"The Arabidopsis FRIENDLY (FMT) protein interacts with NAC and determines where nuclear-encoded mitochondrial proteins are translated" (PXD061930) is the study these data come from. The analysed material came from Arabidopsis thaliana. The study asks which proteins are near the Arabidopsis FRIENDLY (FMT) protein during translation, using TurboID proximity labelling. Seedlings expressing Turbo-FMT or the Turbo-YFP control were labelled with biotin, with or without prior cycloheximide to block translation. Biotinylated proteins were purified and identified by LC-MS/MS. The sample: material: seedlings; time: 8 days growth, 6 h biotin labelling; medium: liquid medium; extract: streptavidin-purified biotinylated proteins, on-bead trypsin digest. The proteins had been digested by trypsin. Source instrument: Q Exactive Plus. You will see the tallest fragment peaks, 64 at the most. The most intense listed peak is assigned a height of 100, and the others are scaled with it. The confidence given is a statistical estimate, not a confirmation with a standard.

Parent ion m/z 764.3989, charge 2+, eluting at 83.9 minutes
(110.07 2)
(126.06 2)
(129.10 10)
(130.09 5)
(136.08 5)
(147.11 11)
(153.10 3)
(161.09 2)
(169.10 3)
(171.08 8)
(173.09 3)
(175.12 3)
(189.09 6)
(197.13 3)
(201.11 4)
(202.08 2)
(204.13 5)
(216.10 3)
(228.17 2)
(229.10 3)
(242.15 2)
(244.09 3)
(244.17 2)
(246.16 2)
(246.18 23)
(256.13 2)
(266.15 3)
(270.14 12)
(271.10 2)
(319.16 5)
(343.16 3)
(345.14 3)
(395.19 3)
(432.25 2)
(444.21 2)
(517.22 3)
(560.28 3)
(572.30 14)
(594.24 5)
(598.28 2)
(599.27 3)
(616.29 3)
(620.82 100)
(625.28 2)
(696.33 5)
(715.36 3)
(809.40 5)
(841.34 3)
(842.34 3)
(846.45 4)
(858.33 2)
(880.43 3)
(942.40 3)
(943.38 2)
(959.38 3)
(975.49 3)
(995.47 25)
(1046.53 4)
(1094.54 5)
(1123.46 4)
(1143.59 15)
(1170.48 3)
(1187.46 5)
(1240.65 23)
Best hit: STVPPAETEAIADVK
Match probability: 0.99
Chemical formula: C66H110N16O25
Calculated mass: 1526.7828 Da
Precursor mass error: +0.3 ppm
Explained intensity: 63%
Bonds covered: 9 of 14
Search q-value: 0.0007
Observed mass: 1526.783 Da
Residues whose order the peaks leave open: S1-T2, T8-I11, A12-D13
Fragment ions: y1-H2O+ = 129.10, y1-NH3+ = 130.09, y1+ = 147.11, a2+ = 161.09, int(PA) = 169.10, b2-H2O+ = 171.08, b2+ = 189.09, int(VP) = 197.13, y2-H2O+ = 228.17, y2+ = 246.18, int(PPA) = 266.15, b3-H2O+ = 270.14, int(PPAE) = 395.19, y4+ = 432.25, y11++ = 572.30, int(PAETEA) = 599.27, y12++ = 620.82, int(PPAETE) = 625.28, y8+ = 846.45, y9+ = 975.49, y10+ = 1046.53, y11+ = 1143.59, y12+ = 1240.65